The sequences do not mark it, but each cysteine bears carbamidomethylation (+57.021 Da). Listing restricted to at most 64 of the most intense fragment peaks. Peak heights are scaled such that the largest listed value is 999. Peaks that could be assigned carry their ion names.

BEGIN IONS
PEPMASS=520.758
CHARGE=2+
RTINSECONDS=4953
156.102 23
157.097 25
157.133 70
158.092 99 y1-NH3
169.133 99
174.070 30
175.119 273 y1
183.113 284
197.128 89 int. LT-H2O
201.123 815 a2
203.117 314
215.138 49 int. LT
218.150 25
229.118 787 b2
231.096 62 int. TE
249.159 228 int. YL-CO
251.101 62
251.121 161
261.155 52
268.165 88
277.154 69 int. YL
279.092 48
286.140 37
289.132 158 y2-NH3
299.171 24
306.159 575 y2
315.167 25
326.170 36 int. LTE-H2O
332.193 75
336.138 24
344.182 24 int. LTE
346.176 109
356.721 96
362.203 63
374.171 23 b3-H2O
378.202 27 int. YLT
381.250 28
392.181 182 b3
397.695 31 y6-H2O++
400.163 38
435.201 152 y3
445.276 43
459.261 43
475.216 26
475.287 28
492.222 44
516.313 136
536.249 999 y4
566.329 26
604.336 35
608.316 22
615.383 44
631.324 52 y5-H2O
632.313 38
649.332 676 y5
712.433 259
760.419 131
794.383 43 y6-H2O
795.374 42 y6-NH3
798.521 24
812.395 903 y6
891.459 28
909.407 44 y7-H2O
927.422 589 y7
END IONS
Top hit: LDYLTEMR, 0.99
Modifications: none
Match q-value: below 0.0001
Protein: Exodeoxyribonuclease III, putative (SPO3425, Q5LMY7)
Order not fixed by the main ion series: none
Another precursor seems to contribute: FMGVELTNK (2+, m/z 519.77): 261.16 [y2], 336.14 [b3], 362.20 [y3], 475.29 [y4], 760.42 [y7], 891.46 [y8]

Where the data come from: The study covers Alteromonas macleodii and Ruegeria pomeroyi DSS-3. Proteins were digested with trypsin. The data come from Orbitrap Fusion.